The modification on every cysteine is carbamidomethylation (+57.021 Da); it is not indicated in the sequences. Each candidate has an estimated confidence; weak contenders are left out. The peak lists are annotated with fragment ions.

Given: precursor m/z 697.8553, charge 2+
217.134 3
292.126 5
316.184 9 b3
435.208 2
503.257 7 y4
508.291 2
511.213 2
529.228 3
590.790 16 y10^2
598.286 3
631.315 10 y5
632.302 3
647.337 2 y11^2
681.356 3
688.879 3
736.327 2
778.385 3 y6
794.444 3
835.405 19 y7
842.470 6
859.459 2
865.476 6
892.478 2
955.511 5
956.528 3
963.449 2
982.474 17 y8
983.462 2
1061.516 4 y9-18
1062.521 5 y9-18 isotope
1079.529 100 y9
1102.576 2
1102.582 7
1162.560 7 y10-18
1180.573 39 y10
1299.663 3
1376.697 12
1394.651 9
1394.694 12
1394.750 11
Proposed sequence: TLTPFGFQAEQR
Confidence: 99%
Next best: none
PTMs: none
Monoisotopic mass: 1393.6990 Da
Intensity explained: 67%
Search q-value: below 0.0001
Protein match: Aminoacyl peptidase (CCNA_02753, A0A0H3C9W9)
Observed mass: 1393.696 Da
Order not fixed by the main ion series: A9-R12

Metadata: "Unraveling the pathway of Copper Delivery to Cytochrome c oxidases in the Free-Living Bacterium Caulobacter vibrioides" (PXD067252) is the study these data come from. The sample under study is from Caulobacter vibrioides NA1000. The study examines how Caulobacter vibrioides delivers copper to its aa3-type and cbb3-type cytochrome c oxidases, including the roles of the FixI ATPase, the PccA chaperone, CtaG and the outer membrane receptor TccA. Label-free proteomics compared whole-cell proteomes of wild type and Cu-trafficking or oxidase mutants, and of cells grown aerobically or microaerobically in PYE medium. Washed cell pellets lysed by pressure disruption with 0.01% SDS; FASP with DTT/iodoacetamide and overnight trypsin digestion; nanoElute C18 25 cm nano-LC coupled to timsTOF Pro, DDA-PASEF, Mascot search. The sample: strain: NA1000; material: whole cells. Enzymatic digestion was performed using trypsin. Measurements were performed with timsTOF Pro as the instrument.